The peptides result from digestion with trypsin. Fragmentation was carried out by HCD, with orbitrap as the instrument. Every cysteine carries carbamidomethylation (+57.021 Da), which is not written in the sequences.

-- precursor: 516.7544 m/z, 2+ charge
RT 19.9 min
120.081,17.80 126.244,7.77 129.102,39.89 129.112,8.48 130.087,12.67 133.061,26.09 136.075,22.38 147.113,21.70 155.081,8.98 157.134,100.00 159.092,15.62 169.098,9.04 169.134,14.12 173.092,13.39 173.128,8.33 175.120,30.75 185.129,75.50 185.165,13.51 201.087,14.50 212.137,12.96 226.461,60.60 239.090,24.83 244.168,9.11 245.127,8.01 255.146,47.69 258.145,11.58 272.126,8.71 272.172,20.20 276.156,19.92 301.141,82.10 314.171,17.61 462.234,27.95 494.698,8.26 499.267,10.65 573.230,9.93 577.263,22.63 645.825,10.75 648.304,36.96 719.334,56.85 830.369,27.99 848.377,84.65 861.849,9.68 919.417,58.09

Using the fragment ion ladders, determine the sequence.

Precursor neutral mass is 1031.494 Da (m/z 516.7544, charge state 2+).

The y ions, taken from the C-terminus, build up from water plus a proton (19.018):
y1 147.113: +128.095 = K
y2 276.156: +129.043 = E
y3 462.234: +186.078 = W
y4 577.263: +115.029 = D
y5 648.304: +71.041 = A
y6 719.334: +71.030 = A
y7 848.377: +129.043 = E
y8 919.417: +71.040 = A
MH+ minus the last y ion: 113.08 = L/I

b series | from N-terminus | start H+ (1.007):
b2 185.129: +184.122 = possibly A + L/I (order not shown)
b3 314.171: +129.042 = E

The matched sequence, LAEAADWEK, has a theoretical mass of 1031.492 Da. These steps cannot tell L from I.

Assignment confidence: very strong
Peak identities:
  129.102 y1-H2O+
  130.087 y1-NH3+
  147.113 y1+
  157.134 a2+
  159.092 imm. W
  173.092 internal AE-CO
  185.129 b2+
  201.087 internal AE
  258.145 y2-H2O+
  272.126 internal AEA
  276.156 y2+
  314.171 b3+
  462.234 y3+
  577.263 y4+
  648.304 y5+
  719.334 y6+
  830.369 y7-H2O+
  848.377 y7+
  919.417 y8+